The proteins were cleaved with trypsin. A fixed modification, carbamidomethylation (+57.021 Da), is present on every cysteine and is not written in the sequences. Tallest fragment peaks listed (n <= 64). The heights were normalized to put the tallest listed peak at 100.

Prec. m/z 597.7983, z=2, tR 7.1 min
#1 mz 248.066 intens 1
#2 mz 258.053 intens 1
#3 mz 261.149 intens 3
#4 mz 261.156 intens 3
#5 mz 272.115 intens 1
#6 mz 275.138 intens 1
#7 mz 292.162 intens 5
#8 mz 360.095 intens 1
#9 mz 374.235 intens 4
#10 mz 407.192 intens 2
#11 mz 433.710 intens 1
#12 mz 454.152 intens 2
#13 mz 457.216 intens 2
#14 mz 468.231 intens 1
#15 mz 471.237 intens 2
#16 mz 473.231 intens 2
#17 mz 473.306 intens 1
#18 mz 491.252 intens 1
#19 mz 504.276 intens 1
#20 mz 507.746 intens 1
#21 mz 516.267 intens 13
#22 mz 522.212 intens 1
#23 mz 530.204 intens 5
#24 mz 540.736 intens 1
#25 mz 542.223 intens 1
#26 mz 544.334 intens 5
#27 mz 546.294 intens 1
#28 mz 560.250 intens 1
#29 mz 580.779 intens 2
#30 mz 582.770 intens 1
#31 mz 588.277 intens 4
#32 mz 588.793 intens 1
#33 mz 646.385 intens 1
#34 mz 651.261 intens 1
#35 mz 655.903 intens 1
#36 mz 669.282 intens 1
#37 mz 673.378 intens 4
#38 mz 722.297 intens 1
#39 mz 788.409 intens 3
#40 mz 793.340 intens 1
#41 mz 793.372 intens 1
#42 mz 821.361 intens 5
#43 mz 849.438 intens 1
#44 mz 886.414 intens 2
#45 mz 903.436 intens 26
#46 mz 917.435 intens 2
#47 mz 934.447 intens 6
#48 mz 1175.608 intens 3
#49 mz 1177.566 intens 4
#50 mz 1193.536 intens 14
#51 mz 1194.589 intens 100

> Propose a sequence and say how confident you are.
YKDDEAVLNK
Confidence: 99%

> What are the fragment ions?
261.156 [y2], 275.138 [b2-NH3], 292.162 [b2], 374.235 [y3], 407.192 [b3], 473.306 [y4], 507.746 [y9-NH3²⁺], 516.267 [y9²⁺], 522.212 [b4], 544.334 [y5], 588.793 [prec-H2O²⁺], 651.261 [b5], 673.378 [y6], 722.297 [b6], 788.409 [y7], 793.372 [a7], 821.361 [b7], 886.414 [y8-NH3], 903.436 [y8], 917.435 [b8-NH3], 934.447 [b8], 1194.589 [prec]